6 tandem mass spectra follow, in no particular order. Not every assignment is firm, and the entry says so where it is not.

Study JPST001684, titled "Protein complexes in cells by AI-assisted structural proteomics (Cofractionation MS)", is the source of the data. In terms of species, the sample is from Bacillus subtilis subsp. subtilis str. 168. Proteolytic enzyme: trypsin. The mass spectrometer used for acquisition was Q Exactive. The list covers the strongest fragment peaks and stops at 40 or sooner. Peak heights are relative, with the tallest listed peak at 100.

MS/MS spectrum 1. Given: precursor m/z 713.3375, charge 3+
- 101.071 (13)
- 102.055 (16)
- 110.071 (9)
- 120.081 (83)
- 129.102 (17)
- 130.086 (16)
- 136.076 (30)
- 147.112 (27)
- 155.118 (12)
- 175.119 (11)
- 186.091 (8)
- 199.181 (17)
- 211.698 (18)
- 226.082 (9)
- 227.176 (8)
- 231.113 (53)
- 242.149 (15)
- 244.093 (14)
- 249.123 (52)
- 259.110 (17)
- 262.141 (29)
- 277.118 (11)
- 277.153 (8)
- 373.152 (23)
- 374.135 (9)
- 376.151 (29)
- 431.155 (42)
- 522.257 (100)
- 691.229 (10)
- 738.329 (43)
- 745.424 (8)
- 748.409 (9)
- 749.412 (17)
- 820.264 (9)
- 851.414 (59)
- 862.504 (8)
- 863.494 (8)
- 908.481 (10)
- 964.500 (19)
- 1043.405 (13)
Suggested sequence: EFNEFELQLLLSEPYDK with an aluminium ion in place of three protons (+23.958 Da); the site is not settled - strong, 90%
Organism: Bacillus subtilis
Matched peaks:
y1: 147.112
y2: 262.141
y4: 522.257
y6: 738.329
y7: 851.414
y8: 964.500
b2: 277.118
b5: 691.229
b6: 820.264
y1-H2O: 129.102
y1-NH3: 130.086
b2-H2O: 259.110
b3-H2O: 373.152
b3-NH3: 374.135
b8-H2O: 1043.405
a1: 102.055
a2: 249.123
int. LL-CO: 199.181
int. LL: 227.176
int. LQ: 242.149
int. PYD: 376.151
immonium Q: 101.071
immonium F: 120.081
immonium Y: 136.076

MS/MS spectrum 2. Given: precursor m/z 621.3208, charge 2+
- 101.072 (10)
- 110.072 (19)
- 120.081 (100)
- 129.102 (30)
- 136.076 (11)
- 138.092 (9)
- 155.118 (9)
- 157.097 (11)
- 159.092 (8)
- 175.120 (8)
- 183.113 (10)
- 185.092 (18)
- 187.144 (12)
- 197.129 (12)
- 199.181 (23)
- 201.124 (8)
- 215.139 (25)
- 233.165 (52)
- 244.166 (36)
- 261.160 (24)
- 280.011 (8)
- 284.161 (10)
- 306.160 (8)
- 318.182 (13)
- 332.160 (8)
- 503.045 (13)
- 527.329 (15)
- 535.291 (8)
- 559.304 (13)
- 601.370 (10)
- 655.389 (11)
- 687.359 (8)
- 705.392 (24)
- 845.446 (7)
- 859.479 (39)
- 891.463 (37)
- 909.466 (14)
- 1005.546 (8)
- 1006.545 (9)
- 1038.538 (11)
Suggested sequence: TTFWAVC[+71.0371]TLK as its M+1 isotope - moderate, 65%
Matched peaks:
y4: 535.291
y6: 705.392
y7: 891.463
y8: 1038.538
y1-H2O: 129.102
b2-H2O: 185.092
b3-H2O: 332.160
immonium F: 120.081
immonium W: 159.092

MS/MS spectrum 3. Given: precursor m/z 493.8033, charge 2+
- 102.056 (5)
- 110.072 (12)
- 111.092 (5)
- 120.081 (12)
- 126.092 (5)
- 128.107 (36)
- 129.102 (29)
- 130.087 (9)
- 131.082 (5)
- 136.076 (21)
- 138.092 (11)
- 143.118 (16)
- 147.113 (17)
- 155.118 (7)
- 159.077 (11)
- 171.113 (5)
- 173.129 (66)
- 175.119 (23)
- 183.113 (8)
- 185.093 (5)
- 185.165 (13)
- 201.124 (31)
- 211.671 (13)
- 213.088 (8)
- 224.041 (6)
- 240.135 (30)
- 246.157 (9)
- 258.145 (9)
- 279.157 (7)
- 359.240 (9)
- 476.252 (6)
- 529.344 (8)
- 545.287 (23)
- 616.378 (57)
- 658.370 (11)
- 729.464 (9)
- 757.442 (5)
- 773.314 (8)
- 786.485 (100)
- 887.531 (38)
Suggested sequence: VTGLSK[+42.0106]LAR - strong, 90%
Modifications: acetylation on K6
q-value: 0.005
Organism: Bacillus subtilis
Order not fixed by the main ion series: none
Matched peaks:
y1: 175.119
y2: 246.157
y3: 359.240
y4: 529.344
y5: 616.378
y6: 729.464
y7: 786.485
y8: 887.531
b2: 201.124
b3: 258.145
b2-H2O: 183.113
b3-H2O: 240.135
a2: 173.129
int. TG-CO: 131.082
int. TG: 159.077
int. GL: 171.113
immonium K(ac)-NH3: 126.092
immonium K(ac): 143.118

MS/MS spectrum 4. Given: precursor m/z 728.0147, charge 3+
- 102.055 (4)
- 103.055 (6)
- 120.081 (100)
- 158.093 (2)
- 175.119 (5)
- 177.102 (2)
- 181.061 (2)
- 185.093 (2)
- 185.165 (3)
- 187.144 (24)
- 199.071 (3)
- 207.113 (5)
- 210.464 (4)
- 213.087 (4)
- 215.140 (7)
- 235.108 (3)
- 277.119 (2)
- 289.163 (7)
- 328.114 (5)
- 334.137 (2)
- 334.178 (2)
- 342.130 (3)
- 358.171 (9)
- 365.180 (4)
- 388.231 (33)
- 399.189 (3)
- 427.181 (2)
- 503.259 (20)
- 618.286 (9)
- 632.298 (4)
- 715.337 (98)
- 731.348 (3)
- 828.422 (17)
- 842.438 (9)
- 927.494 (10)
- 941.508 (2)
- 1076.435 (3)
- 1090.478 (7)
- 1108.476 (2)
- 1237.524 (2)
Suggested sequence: TLSNEE[+14.0157]GFESFVIPDDVGGR - very weak, 30%; or TLSNE[+14.0157]EGFESFVIPDDVGGR - very weak, 30%; or TLSNEEGFE[+14.0157]SFVIPDDVGGR - very weak, 30%
Too few site-determining ions to place the modification firmly.
Organism: Bacillus subtilis
Matched peaks for the first candidate:
y1: 175.119
y3: 289.163
y4: 388.231
y5: 503.259
y6: 618.286
y7: 715.337
y7++: 358.171
y8: 828.422
y9: 927.494
b2: 215.140
b10: 1108.476
y1-NH3: 158.093
b4-NH3: 399.189
b10-H2O: 1090.478
b11-H2O: 1237.524
a2: 187.144
int. PD-CO: 185.093
int. SF-CO: 207.113
int. PD: 213.087
int. SF: 235.108
int. FE: 277.119
int. PDD: 328.114
int. SFV: 334.178
int. PDDV: 427.181
immonium E: 102.055
immonium F: 120.081

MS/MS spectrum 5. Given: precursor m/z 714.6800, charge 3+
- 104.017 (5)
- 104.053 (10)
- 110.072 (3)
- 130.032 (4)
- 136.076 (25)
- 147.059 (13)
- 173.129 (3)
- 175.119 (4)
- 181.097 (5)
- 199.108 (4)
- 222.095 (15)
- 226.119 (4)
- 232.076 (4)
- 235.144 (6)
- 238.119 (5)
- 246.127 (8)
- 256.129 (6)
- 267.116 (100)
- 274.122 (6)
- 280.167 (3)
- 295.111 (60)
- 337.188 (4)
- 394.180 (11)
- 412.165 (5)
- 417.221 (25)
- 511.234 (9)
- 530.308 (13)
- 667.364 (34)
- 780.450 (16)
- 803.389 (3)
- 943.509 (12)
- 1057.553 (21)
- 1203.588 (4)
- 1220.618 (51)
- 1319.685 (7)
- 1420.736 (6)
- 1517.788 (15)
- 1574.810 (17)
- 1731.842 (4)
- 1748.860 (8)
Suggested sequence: MYVC[+71.0371]GPTVYNYIHIGNAR - strong, 90%
Organism: Bacillus subtilis
Matched peaks:
y1: 175.119
y4: 417.221
y5: 530.308
y6: 667.364
y7: 780.450
y8: 943.509
y9: 1057.553
y10: 1220.618
y11: 1319.685
y12: 1420.736
y13: 1517.788
y14: 1574.810
y15: 1748.860
b2: 295.111
b3: 394.180
y10-NH3: 1203.588
y15-NH3: 1731.842
a2: 267.116
int. PT-H2O: 181.097
int. PT: 199.108
int. C[+71.0371]G: 232.076
int. GPT-H2O: 238.119
int. VC[+71.0371]-CO: 246.127
int. GPT: 256.129
int. VC[+71.0371]: 274.122
immonium M: 104.053
immonium H: 110.072
immonium Y: 136.076

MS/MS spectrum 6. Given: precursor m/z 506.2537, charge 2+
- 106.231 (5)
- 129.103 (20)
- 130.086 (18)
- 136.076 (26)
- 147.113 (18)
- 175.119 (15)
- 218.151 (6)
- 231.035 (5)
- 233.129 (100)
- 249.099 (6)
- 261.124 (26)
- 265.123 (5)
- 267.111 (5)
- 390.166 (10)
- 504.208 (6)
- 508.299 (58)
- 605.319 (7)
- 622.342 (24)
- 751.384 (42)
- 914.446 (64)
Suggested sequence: PYENPHVR - very strong, 99%
Modifications: none
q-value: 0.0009
Organism: Bacillus subtilis
Order not fixed by the main ion series: P5-V7
Matched peaks:
y1: 175.119
y4: 508.299
y5: 622.342
y6: 751.384
y7: 914.446
b2: 261.124
b3: 390.166
b4: 504.208
y5-NH3: 605.319
a2: 233.129
immonium Y: 136.076